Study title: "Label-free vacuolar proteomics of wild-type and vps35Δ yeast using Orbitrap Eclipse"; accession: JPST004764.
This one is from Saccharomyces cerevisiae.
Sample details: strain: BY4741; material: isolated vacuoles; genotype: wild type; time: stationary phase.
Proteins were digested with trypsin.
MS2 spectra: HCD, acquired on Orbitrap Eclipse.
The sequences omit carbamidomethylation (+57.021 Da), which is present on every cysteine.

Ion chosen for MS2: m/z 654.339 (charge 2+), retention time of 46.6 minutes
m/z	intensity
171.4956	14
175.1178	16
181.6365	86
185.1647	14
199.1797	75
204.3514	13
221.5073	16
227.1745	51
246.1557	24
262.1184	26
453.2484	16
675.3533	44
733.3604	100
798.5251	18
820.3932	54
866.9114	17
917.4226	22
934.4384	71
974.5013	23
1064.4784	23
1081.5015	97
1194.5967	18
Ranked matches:
  ILFNSPFNEAR, probability 0.99
PTMs: none | Formula: C60H90N16O17 | Monoisotopic mass: 1306.6670 Da | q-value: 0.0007 | Termini: one end was not made by the enzyme | Order not fixed by the main ion series: P6-E9
Peak assignments:
171.4956	14	?
175.1178	16	y1
181.6365	86	?
185.1647	14	?
199.1797	75	a2
204.3514	13	?
221.5073	16	?
227.1745	51	b2
246.1557	24	y2
262.1184	26	internal FN
453.2484	16	?
675.3533	44	?
733.3604	100	y6
798.5251	18	?
820.3932	54	y7
866.9114	17	?
917.4226	22	?
934.4384	71	y8
974.5013	23	?
1064.4784	23	y9-NH3
1081.5015	97	y9
1194.5967	18	y10